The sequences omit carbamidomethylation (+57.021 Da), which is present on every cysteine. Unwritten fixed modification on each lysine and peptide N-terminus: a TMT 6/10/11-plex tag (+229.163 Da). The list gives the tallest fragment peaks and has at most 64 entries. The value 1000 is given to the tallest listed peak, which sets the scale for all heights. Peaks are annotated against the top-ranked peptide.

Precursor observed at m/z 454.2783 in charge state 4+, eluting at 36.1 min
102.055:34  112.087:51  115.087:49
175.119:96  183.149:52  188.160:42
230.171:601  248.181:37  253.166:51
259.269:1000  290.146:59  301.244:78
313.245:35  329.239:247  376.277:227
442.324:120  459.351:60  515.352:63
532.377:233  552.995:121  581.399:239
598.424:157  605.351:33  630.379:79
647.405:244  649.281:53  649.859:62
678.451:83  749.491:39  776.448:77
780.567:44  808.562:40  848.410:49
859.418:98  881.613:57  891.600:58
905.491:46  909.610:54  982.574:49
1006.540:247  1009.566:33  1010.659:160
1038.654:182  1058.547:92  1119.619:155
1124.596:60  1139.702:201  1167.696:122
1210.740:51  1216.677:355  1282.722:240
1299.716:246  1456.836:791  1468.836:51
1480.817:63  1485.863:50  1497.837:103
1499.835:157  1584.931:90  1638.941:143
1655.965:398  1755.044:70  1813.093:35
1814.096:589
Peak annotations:
102.055	immonium E
112.087	immonium R-NH3
230.171	whole tag
301.244	a1+
329.239	b1+
376.277	y1+
442.324	b2+
515.352	y2-NH3+
532.377	y2+
581.399	b3-NH3+
598.424	b3+
630.379	y3-NH3+
647.405	y3+
678.451	b4-NH3+
776.448	y4+
780.567	a5+
808.562	b5+
881.613	a6+
891.600	b6-H2O+
905.491	y5+
909.610	b6+
1006.540	y6+
1010.659	a7+
1038.654	b7+
1119.619	y7+
1139.702	a8+
1167.696	b8+
1216.677	y8+
1282.722	b9+
1468.836	y10-NH3+
1485.863	y10+
1814.096	precursor+
Possible identities:
  VIRPLTEEDRK (prob. 99%)
PTMs: only the fixed ones | Chemical formula: C74[13C]8H142N20[15N]2O23 | Precursor mass error: +0.8 ppm | Intensity explained: 55% | Bond coverage: 10 of 10 | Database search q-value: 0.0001 | Protein's organism: Bacillus subtilis | Residues the ladder does not order: none

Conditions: Taxon: Bacillus subtilis PY79. Sample details: strain: PY79; material: mature spores; extract: high pH reversed-phase peptide fraction; fraction: 4. Proteolytic enzyme: trypsin. The measurements were made on Orbitrap Fusion.